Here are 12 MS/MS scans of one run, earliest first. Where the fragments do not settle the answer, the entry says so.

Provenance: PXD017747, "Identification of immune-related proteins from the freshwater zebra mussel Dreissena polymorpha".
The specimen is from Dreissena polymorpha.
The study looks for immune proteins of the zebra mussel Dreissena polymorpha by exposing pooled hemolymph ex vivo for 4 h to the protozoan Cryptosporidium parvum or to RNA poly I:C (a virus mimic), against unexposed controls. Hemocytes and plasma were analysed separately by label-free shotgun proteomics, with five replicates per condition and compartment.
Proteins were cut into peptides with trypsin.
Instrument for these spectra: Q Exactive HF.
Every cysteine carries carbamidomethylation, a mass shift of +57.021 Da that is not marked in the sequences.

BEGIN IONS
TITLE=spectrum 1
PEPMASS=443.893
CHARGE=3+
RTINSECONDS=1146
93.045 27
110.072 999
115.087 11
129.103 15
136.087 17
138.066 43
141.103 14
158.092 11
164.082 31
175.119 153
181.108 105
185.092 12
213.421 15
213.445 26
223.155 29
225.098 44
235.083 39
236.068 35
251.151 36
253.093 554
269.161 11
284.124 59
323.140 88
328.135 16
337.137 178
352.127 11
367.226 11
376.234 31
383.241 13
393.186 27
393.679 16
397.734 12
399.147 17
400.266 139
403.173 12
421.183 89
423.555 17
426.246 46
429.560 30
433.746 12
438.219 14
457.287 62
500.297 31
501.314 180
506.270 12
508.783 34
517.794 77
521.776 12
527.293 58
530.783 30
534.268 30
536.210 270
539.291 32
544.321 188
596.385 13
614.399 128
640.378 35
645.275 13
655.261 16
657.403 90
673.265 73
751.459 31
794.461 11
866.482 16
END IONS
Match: HDPADHLTPK[Carbamyl]R, probability 70%
Fragment assignments: [(110.07, "Imm-H"), (158.09, "y1-NH3"), (175.12, "y1"), (223.16, "int. HL-CO"), (225.10, "a2"), (235.08, "b2-H2O"), (251.15, "int. HL"), (253.09, "b2"), (269.16, "int. PK[Carbamyl]"), (284.12, "int. DPA"), (328.14, "b6-H2O++"), (337.14, "b6++"), (393.19, "a4"), (393.68, "b7++"), (397.73, "y6++"), (399.15, "int. DPAD"), (403.17, "b4-H2O"), (421.18, "b4"), (426.25, "y3-NH3"), (438.22, "prec-NH3+++"), (527.29, "y4-NH3"), (530.78, "y9-NH3++"), (534.27, "int. PADHL"), (536.21, "b5"), (539.29, "y9++"), (544.32, "y4"), (640.38, "y5-NH3"), (645.28, "a6"), (655.26, "b6-H2O"), (657.40, "y5"), (673.27, "b6"), (794.46, "y6")]

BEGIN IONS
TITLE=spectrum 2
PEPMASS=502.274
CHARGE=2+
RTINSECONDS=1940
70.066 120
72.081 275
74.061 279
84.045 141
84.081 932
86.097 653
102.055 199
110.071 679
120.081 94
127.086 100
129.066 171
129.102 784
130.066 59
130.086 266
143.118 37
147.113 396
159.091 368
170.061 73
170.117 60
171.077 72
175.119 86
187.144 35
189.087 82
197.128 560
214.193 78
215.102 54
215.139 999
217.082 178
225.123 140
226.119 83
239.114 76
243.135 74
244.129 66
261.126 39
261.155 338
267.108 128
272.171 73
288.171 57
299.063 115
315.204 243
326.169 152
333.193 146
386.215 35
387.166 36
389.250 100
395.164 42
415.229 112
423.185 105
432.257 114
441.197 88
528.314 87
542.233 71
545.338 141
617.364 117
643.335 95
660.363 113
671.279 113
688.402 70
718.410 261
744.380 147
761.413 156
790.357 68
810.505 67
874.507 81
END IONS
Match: EITDLK[Carbamyl]NK, probability 90%
Elemental formula: C42H74N12O16 | Cleavages seen: 7 of 7
Fragment assignments: [(74.06, "Imm-T"), (84.05, "Imm-E-H2O"), (84.08, "Imm-K-NH3"), (86.10, "Imm-L/I"), (102.06, "a1"), (129.10, "y1-H2O"), (130.09, "y1-NH3"), (147.11, "y1"), (215.14, "a2"), (225.12, "b2-H2O"), (243.14, "b2"), (244.13, "y2-NH3"), (261.16, "y2"), (326.17, "b3-H2O"), (415.23, "y3-NH3"), (432.26, "y3"), (441.20, "b4-H2O"), (528.31, "y4-NH3"), (545.34, "y4"), (643.34, "y5-NH3"), (660.36, "y5"), (744.38, "y6-NH3"), (761.41, "y6"), (874.51, "y7")]

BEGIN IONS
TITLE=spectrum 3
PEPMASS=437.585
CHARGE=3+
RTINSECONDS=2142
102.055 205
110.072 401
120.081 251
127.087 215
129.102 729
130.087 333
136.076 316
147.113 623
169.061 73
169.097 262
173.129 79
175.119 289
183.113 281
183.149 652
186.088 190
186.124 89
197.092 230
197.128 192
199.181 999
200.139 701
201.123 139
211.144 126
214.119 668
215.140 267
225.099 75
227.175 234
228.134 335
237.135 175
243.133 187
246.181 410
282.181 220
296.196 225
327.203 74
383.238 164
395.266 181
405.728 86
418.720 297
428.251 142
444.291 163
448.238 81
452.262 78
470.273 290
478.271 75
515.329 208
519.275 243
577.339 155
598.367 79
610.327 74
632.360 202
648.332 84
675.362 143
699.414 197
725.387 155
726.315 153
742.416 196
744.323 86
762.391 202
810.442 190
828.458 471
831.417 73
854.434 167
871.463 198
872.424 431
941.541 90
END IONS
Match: not identified

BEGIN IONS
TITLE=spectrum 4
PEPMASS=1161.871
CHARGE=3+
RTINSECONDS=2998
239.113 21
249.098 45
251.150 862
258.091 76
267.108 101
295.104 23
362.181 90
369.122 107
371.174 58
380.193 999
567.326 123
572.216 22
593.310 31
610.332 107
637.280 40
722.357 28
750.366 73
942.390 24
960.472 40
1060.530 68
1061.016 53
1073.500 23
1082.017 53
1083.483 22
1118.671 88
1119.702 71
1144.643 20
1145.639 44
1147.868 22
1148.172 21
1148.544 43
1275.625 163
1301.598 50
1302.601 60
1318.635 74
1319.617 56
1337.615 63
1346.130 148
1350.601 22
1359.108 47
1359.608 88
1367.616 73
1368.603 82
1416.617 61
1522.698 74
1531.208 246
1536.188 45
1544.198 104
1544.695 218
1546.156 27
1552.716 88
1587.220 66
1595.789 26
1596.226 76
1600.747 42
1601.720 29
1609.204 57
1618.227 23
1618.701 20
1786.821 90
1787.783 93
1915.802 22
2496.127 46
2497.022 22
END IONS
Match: LHEPCLPAQCDAEYRPLDTHFHADTYK[Carbamyl]R, probability 30%
Fragment assignments: [(239.11, "int. TH"), (249.10, "int. HE-H2O"), (251.15, "b2"), (258.09, "int. PC"), (267.11, "int. HE"), (362.18, "b3-H2O"), (371.17, "int. PCL"), (380.19, "b3"), (572.22, "int. PAQCD"), (593.31, "y4-NH3"), (610.33, "y4"), (637.28, "b5"), (750.37, "b6"), (1073.50, "y17-NH3++"), (1082.02, "y17++"), (1083.48, "b18++"), (1301.60, "y10-NH3"), (1302.60, "y10-NH3 13C"), (1318.64, "y10"), (1359.11, "y22-NH3++"), (1359.61, "y22-NH3++ 13C"), (1367.62, "y22++"), (1416.62, "y11-NH3"), (1544.20, "y25-NH3++"), (1544.70, "y25-NH3++ 13C"), (1552.72, "y25++")]

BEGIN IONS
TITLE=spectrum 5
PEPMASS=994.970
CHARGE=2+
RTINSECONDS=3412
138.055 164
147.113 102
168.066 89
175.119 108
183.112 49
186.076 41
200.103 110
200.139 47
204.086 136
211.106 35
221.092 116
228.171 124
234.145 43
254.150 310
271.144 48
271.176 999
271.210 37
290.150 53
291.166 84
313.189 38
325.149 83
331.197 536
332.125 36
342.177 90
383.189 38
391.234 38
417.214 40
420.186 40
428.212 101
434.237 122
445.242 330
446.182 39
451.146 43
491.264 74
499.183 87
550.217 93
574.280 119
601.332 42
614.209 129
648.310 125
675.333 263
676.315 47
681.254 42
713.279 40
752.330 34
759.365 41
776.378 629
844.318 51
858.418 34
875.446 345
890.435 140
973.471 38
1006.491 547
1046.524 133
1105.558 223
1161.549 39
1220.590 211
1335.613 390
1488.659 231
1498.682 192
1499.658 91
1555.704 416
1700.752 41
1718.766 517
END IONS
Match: VK[Carbamyl]YGYDDVMVTTENPSK, probability 90%
Elemental formula: C86H133N21O31S | Cleavages seen: 15 of 16
Fragment assignments: [(147.11, "y1"), (221.09, "int. YG"), (234.15, "y2"), (254.15, "b2-NH3"), (271.18, "b2"), (313.19, "y3-H2O"), (331.20, "y3"), (417.21, "b3-NH3"), (428.21, "y4-NH3"), (434.24, "b3"), (445.24, "y4"), (451.15, "int. GYDD"), (491.26, "b4"), (499.18, "int. YGYD"), (574.28, "y5"), (675.33, "y6"), (752.33, "b6-NH3"), (759.37, "y7-NH3"), (776.38, "y7"), (858.42, "y8-NH3"), (875.45, "y8"), (1006.49, "y9"), (1105.56, "y10"), (1220.59, "y11"), (1335.61, "y12"), (1498.68, "y13"), (1555.70, "y14"), (1700.75, "y15-H2O"), (1718.77, "y15")]

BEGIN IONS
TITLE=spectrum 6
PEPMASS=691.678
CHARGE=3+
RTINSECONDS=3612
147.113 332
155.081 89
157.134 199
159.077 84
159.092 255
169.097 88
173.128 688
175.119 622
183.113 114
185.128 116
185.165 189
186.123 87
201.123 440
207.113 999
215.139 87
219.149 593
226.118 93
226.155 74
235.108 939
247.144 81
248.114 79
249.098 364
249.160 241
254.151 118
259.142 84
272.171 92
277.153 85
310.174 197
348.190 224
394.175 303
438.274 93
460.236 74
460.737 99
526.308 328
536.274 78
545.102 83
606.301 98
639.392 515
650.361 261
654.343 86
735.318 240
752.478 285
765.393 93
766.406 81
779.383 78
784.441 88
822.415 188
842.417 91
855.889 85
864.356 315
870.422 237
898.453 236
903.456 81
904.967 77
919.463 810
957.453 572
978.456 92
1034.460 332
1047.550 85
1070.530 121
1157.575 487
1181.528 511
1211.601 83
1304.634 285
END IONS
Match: YALYSEFKISSESEKYK picked at isotope +1, probability 98%
Elemental formula: C96H142N20O31 | Cleavages seen: 9 of 16
Fragment assignments: [(147.11, "y1"), (207.11, "a2"), (235.11, "b2"), (310.17, "y2"), (348.19, "b3"), (438.27, "y3"), (654.34, "y5"), (870.42, "y7"), (919.46, "y15++"), (957.45, "y8"), (1070.53, "y9")]

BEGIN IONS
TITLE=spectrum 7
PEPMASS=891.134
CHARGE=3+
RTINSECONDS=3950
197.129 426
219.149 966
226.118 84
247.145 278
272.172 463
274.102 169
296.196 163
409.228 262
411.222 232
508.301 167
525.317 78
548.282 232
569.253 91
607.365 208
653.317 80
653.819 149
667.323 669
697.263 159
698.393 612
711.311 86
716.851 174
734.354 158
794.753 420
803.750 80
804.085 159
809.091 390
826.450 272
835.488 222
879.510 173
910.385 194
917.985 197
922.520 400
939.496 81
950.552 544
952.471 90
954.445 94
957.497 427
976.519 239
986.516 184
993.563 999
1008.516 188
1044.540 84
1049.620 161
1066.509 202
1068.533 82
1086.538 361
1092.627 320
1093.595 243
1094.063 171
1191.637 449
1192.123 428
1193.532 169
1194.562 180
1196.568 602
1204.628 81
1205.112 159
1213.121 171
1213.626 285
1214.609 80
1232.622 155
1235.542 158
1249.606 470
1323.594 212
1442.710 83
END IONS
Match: FVPVVDHWGYIEHVASGK[Carbamyl]VVHPR, probability 85%
Elemental formula: C125H183N35O31 | Cleavages seen: 11 of 22
Fragment assignments: [(219.15, "a2"), (247.15, "b2"), (272.17, "y2"), (296.20, "int. VPV"), (409.23, "y3"), (411.22, "int. PVVD"), (508.30, "y4"), (548.28, "int. PVVDH"), (607.37, "y5"), (809.09, "y21+++"), (835.49, "y7"), (922.52, "y8"), (939.50, "y16++"), (976.52, "y9-NH3"), (993.56, "y9"), (1092.63, "y10"), (1192.12, "b21-NH3++"), (1204.63, "y21-NH3++"), (1213.12, "y21++"), (1213.63, "y21++ 13C"), (1442.71, "b12")]

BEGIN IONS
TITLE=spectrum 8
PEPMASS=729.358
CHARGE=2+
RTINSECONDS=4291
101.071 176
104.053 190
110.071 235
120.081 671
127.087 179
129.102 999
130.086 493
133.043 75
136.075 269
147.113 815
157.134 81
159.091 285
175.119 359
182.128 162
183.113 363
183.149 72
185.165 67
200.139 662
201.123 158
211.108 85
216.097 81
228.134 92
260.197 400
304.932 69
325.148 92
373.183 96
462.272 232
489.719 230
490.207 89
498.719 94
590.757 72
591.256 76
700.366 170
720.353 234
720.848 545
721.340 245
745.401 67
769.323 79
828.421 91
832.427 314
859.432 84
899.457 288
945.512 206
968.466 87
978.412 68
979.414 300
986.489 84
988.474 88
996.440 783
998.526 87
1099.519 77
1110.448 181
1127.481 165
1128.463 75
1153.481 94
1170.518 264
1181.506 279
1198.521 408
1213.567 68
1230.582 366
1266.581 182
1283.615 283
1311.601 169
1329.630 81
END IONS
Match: QVNQELFDMALK, carrying a sodium ion in place of a proton (+21.982 Da) at an undetermined site, probability 90%
Fragment assignments: [(101.07, "a1"), (104.05, "Imm-M"), (120.08, "Imm-F"), (129.10, "y1-H2O"), (130.09, "y1-NH3"), (147.11, "y1"), (200.14, "a2"), (211.11, "b2-NH3"), (228.13, "b2"), (260.20, "y2"), (325.15, "b3-NH3"), (462.27, "y4"), (720.35, "prec-H2O++"), (720.85, "prec-NH3++"), (859.43, "b7"), (979.41, "b8-NH3"), (988.47, "y8"), (996.44, "b8"), (1099.52, "y9-NH3"), (1110.45, "b9-NH3"), (1127.48, "b9"), (1170.52, "a10"), (1198.52, "b10"), (1230.58, "y10"), (1283.62, "a11"), (1311.60, "b11")]

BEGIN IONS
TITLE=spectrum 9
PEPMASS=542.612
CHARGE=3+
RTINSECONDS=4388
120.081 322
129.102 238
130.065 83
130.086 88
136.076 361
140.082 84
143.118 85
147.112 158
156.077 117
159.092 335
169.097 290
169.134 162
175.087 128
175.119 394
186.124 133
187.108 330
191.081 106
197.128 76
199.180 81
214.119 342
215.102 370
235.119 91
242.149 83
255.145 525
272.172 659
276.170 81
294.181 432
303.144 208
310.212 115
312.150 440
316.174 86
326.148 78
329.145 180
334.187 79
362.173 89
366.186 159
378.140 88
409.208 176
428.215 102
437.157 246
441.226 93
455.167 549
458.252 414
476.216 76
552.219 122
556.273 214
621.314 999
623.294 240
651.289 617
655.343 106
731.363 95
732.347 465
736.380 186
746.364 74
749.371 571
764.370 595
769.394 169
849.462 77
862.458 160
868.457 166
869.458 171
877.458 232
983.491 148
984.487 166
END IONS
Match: W[Oxidation]DHPVLLQYWPR, probability 60%; else WDH[Oxidation]PVLLQYWPR, probability 15%
Too few site-determining ions to place the modification firmly.
Fragment assignments for the first candidate: [(136.08, "Imm-Y"), (159.09, "Imm-W"), (169.13, "int. PV-CO"), (175.09, "a1"), (175.12, "y1"), (197.13, "int. PV"), (235.12, "int. HP"), (242.15, "int. LQ"), (255.15, "y2-NH3"), (272.17, "y2"), (310.21, "int. PVL"), (326.15, "b5++"), (334.19, "int. HPV"), (437.16, "b3-H2O"), (441.23, "y3-NH3"), (455.17, "b3"), (458.25, "y3"), (552.22, "b4"), (621.31, "y4"), (623.29, "a5"), (651.29, "b5"), (732.35, "y5-NH3"), (736.38, "a6"), (746.36, "b6-H2O"), (749.37, "y5"), (764.37, "b6"), (849.46, "a7"), (862.46, "y6"), (877.46, "b7")]

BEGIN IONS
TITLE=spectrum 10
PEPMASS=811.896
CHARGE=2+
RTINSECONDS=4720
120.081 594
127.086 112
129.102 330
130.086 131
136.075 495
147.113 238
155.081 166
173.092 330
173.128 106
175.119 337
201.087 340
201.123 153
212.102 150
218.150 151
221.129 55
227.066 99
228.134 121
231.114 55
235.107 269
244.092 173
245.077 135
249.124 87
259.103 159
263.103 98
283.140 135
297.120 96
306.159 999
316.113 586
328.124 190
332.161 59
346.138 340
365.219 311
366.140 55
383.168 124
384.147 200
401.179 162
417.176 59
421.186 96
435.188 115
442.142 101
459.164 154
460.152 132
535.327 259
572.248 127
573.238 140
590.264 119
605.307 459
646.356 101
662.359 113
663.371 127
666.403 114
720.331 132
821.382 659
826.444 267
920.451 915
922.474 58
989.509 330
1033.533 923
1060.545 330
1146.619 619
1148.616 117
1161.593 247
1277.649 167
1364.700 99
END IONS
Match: SGNSMLLVTDPLGM[Dioxidation]R, probability 85%
Elemental formula: C66H115N19O24S2 | Cleavages seen: 9 of 14
Fragment assignments: [(175.12, "y1"), (259.10, "b3"), (328.12, "b4-H2O"), (332.16, "int. SML"), (346.14, "b4"), (459.16, "b5-H2O"), (460.15, "b5-NH3"), (572.25, "b6-H2O"), (573.24, "b6-NH3"), (590.26, "b6"), (605.31, "y5"), (720.33, "y6"), (821.38, "y7"), (920.45, "y8"), (1033.53, "y9"), (1146.62, "y10"), (1277.65, "y11"), (1364.70, "y12")]

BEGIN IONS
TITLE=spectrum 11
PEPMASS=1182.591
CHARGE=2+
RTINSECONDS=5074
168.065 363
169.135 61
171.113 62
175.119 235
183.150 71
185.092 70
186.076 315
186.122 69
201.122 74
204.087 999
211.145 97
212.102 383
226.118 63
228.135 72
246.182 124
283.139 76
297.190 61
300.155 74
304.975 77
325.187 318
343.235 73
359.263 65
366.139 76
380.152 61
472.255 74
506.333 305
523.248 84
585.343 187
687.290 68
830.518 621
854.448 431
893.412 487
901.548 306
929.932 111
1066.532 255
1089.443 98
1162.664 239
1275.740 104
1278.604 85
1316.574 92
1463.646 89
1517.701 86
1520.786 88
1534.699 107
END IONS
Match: LPTGCGEQN[Deamidated]MLNFAPNIFIVK, probability 60%; else LPTGCGEQ[Deamidated]NMLNFAPNIFIVK, probability 25%
Too few site-determining ions to place the modification firmly.
Fragment assignments for the first candidate: [(183.15, "a2"), (211.15, "b2"), (246.18, "y2"), (283.14, "int. APN"), (325.19, "int. PNI"), (359.26, "y3"), (472.26, "int. PNIF"), (506.33, "y4"), (585.34, "int. PNIFI"), (830.52, "y7"), (901.55, "y8"), (1089.44, "b10"), (1162.66, "y10"), (1275.74, "y11"), (1316.57, "b12"), (1463.65, "b13")]

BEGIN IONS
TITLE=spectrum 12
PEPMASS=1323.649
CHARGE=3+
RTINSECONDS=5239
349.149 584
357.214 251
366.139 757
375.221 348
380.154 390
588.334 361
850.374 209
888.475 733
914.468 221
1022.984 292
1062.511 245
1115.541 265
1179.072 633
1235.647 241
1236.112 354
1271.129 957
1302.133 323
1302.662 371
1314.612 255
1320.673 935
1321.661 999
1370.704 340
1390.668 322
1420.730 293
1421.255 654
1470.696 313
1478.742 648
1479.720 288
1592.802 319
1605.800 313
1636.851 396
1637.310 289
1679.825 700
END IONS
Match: NSFGGFSSTQDTVVALQALSMFGARTFSGDSNVNVEVK picked at isotope +1, probability 90%
Elemental formula: C172H267N47O59S | Cleavages seen: 11 of 37
Fragment assignments: [(349.15, "b3"), (357.21, "y3-H2O"), (375.22, "y3"), (588.33, "y5"), (888.48, "y8"), (1022.98, "y19++"), (1179.07, "y22++"), (1271.13, "y24++"), (1320.67, "y25++"), (1420.73, "y27++"), (1592.80, "y30++"), (1605.80, "y15-NH3"), (1679.83, "y16")]